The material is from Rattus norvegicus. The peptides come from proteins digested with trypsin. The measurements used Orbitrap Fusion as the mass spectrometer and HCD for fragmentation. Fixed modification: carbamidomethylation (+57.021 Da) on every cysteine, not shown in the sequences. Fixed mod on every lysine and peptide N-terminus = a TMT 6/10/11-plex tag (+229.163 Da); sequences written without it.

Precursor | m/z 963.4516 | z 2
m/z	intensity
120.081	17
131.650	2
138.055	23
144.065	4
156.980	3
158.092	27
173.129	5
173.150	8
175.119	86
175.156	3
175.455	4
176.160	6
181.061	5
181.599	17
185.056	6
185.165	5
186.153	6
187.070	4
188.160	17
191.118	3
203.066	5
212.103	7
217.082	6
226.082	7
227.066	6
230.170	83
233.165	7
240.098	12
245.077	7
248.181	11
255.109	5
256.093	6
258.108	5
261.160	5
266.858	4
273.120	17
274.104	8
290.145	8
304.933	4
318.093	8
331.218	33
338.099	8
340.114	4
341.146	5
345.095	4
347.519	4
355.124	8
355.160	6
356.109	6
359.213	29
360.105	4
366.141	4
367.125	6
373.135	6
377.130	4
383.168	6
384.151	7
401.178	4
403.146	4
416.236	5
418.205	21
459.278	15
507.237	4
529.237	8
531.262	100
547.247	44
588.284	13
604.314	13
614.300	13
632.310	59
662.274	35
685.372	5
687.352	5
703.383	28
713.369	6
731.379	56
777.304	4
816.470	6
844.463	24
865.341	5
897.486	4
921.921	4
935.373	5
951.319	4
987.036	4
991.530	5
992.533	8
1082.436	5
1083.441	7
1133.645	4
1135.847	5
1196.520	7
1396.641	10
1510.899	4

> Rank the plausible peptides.
EGDTVIFASDDEQDR
Probability: 99%

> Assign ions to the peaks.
[(120.081, "imm(F)"), (158.092, "y1-NH3"), (175.119, "y1"), (185.056, "int(SD-H2O)"), (203.066, "int(SD)"), (217.082, "int(DT)"), (227.066, "int(DE-H2O)"), (230.170, "intact tag"), (233.165, "int(IF-CO)"), (240.098, "int(EQ-H2O)"), (245.077, "int(DE)"), (256.093, "int(GDT-H2O)"), (258.108, "int(EQ)"), (261.160, "int(IF)"), (273.120, "y2-NH3"), (274.104, "int(GDT)"), (290.145, "y2"), (318.093, "int(SDD)"), (331.218, "a1"), (355.124, "int(DEQ-H2O)"), (359.213, "b1"), (360.105, "int(DDE)"), (373.135, "int(DEQ)"), (401.178, "y3-NH3"), (416.236, "b2"), (418.205, "y3"), (529.237, "y4-H2O"), (531.262, "b3"), (547.247, "y4"), (604.314, "a4"), (614.300, "b4-H2O"), (632.310, "b4"), (662.274, "y5"), (703.383, "a5"), (713.369, "b5-H2O"), (731.379, "b5"), (777.304, "y6"), (816.470, "a6"), (844.463, "b6"), (935.373, "y8"), (991.530, "b7"), (1082.436, "y9"), (1083.441, "y9 13C")]

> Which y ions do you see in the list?
y1, y2, y3, y4, y5, y6, y8 and y9.

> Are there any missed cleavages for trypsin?
No.

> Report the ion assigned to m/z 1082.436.
m/z 1082.436 is identified as y9, representing the last 9 residues (FASDDEQDR), charge 1+.

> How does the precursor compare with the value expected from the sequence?
Error +1.7 ppm vs. calculated m/z 963.4499.